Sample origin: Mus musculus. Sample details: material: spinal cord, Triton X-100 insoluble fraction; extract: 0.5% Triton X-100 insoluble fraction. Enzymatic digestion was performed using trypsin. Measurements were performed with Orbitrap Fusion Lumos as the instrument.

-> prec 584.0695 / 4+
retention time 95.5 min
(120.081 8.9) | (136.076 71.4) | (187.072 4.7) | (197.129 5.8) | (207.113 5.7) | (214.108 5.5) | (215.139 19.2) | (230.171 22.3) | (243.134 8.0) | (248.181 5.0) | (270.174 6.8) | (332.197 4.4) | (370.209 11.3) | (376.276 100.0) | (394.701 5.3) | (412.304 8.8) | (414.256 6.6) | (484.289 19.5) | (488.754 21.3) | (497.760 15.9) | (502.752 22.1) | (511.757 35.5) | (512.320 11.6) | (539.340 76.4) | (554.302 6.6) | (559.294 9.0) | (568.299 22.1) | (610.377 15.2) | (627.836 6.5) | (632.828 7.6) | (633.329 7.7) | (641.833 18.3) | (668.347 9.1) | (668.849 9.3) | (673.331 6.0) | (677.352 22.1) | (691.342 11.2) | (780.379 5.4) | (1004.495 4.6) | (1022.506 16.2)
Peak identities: 376.276 (y1 +K(+229.16)), 539.340 (y2 +Y), 270.174 (y2++), 610.377 (y3 +A), 243.134 (b2 +EL), 691.342 (b5 +YER), 394.701 (b6++ +P), 1022.506 (b8 +PH), 511.757 (b8++), 568.299 (b9++ +L), 641.833 (b10++ +F), 677.352 (b11++ +A), 673.331 (b5-H2O), 1004.495 (b8-H2O), 502.752 (b8-H2O++), 559.294 (b9-H2O++), 632.828 (b10-H2O++), 668.347 (b11-H2O++), 215.139 (a2), 187.072 (internal AD), 332.197 (internal LFA), 120.081 (imm. F), 136.076 (imm. Y), 230.171 (intact tag), 633.329 (b10-H2O++ 13C), 668.849 (b11-H2O++ 13C)
Ranked matches:
1. ELYERPPHLFAIADAAYK(+229.16), probability 0.99
Modifications: a TMT 6/10/11-plex tag on K18
Molecular formula: C107[13C]4H166N25[15N]O29
Theoretical neutral mass: 2332.2419 Da
Protein: Unconventional myosin-Id (Myo1d, Q5SYD0)
Species: Mus musculus